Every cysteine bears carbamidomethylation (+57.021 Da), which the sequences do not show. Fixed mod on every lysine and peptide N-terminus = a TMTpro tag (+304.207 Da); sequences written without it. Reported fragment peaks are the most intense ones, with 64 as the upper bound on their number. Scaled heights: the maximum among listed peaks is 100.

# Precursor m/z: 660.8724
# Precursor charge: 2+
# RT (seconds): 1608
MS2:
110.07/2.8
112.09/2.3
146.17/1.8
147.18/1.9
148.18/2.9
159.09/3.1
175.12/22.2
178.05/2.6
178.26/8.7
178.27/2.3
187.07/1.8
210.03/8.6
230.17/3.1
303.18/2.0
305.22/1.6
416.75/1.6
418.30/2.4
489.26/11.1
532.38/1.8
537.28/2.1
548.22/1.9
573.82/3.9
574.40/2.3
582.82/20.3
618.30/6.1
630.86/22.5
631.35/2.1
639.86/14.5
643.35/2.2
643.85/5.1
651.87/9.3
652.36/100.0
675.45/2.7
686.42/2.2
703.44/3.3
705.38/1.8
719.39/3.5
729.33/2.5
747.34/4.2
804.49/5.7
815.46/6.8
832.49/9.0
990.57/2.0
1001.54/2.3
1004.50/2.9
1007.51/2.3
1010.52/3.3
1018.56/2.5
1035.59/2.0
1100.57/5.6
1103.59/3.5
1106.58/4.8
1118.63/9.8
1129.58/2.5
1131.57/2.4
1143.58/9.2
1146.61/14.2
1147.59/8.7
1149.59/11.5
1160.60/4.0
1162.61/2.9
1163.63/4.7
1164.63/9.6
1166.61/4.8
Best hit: LREEWQR
ID confidence: high
Other contenders: none close
Mods: only the fixed ones
Molecular formula: C52[13C]7H94N16[15N]2O16
Mass error: +2.4 ppm
Cleavages seen: 6 of 6
Protein match: LIM domain only 7 (Lmo7, A0AAQ4VMW3)
Position in protein: 1264-1270
Organism: Mus musculus
Residues whose order the peaks leave open: none
Fragment ions:
175.12	y1
303.18	y2
489.26	y3
618.30	y4
747.34	y5
418.30	b1
574.40	b2
703.44	b3
832.49	b4
416.75	b4^2
1018.56	b5
573.82	b6^2
729.33	y5-H2O
686.42	b3-NH3
815.46	b4-NH3
1001.54	b5-NH3
675.45	a3
804.49	a4
990.57	a5
651.87	precursor-H2O^2
652.36	precursor-NH3^2
112.09	imm(R-NH3)
159.09	imm(W)
305.22	intact tag

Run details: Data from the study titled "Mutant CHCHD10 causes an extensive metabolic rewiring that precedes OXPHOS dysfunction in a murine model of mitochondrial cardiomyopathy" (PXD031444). Sample: Mus musculus. The sample: material: heart. The digesting enzyme was trypsin. Spectra were acquired by HCD fragmentation; the instrument was Orbitrap Fusion Lumos.